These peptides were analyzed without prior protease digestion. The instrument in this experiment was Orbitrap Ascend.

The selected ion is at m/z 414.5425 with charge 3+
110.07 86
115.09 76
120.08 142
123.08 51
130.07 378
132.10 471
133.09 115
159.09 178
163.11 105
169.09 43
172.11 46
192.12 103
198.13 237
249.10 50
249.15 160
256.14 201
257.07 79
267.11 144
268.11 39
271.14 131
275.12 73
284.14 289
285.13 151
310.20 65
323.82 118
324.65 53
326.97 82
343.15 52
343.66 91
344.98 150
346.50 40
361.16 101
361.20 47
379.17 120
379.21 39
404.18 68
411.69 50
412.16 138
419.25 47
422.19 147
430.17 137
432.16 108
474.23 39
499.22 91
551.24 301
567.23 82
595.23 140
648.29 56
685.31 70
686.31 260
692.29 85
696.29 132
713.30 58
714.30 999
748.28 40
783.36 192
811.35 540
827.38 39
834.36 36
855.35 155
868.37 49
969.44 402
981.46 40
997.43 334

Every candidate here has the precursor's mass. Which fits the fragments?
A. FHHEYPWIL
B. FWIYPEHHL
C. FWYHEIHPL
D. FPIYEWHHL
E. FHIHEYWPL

Pick A, FHHEYPWIL.

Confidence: 99%
Fragment ions:
* 132.10 = y1 +L
* 285.13 = b2 +FH
* 422.19 = b3 +H
* 551.24 = b4 +E
* 714.30 = b5 +Y
* 811.35 = b6 +P
* 997.43 = b7 +W
* 499.22 = b7^2+
* 404.18 = b3-H2O
* 696.29 = b5-H2O
* 686.31 = a5
* 783.36 = a6
* 969.44 = a7
* 412.16 = internal HEY-H2O
* 430.17 = internal HEY
* 567.23 = internal HHEY
* 110.07 = immonium H
* 120.08 = immonium F
* 159.09 = immonium W